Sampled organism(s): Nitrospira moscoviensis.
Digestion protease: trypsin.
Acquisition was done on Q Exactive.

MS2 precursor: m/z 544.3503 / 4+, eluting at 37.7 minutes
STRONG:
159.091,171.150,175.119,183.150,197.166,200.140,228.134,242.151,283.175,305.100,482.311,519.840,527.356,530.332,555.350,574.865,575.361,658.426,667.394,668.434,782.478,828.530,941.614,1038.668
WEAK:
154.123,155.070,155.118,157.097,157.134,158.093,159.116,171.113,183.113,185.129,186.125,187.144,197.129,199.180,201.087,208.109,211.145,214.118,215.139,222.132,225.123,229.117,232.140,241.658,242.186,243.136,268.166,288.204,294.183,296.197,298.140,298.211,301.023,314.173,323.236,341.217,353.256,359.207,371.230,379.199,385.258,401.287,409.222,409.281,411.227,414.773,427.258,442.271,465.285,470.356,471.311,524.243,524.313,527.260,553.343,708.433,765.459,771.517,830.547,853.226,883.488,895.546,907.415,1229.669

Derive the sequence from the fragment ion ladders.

Precursor m/z 544.3503 at 4+ works out to 2173.372 Da neutral mass.

y fragments, read from the C-terminus, starting with one water and one proton (19.018):
y1 175.119: +156.101 = R
y2 288.204: +113.085 = L/I
y3 401.287: +113.083 = L/I
y4 530.332: +129.045 = E
y5 658.426: +128.094 = K
y6 771.517: +113.091 = L/I
y7 828.530: +57.013 = G
y8 941.614: +113.084 = L/I
y9 1038.668: +97.054 = P
Remaining mass between the last y ion and MH+: 1135.71 = residues not identified by this step

b ions in order from the N-terminus, measured from a proton (1.007):
b2 242.186: +241.179 = a gap that fits K + L/I (order open)
b3 371.230: +129.044 = E
b4 442.271: +71.041 = A
b5 555.350: +113.079 = L/I
b6 668.434: +113.084 = L/I
b7 782.478: +114.044 = N

b 782.478 plus y 1038.668 differs from the neutral mass plus two protons by 354.24 = residues not identified by this step

These steps get as far as [241.179 Da]EALLN[354.24 Da]PLGLKELLR, leaving the gaps open. Mass does not tell L from I, so L stands for either.

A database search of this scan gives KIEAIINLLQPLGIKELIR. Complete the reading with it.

- KI: calculated 241.179, observed 241.179
- LLQ: calculated 354.227, observed 354.24
Whole peptide: calculated 2173.356 Da, measured 2173.372.

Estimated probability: 99%
Fragment ions: 157.13 = int AI-CO; 158.09 = y1-NH3; 171.11 = int LG; 175.12 = y1; 183.15 = int PL-CO; 185.13 = int AI; 200.14 = int IN-CO; 201.09 = int EA; 211.15 = int PL; 215.14 = int IE-CO; 225.12 = int IE-H2O; 228.13 = int IN; 242.15 = int LQ; 242.19 = b2; 243.14 = int IE; 268.17 = int PLG; 288.20 = y2; 298.21 = int AII; 314.17 = int IEA; 341.22 = int IIN; 371.23 = b3; 401.29 = y3; 414.77 = y7^2+; 427.26 = int IEAI; 442.27 = b4; 471.31 = y8^2+; 519.84 = y9^2+; 527.36 = a5; 530.33 = y4; 555.35 = b5; 574.87 = y10-H2O^2+; 658.43 = y5; 668.43 = b6; 765.46 = b7-NH3; 771.52 = y6; 782.48 = b7; 828.53 = y7; 941.61 = y8; 1038.67 = y9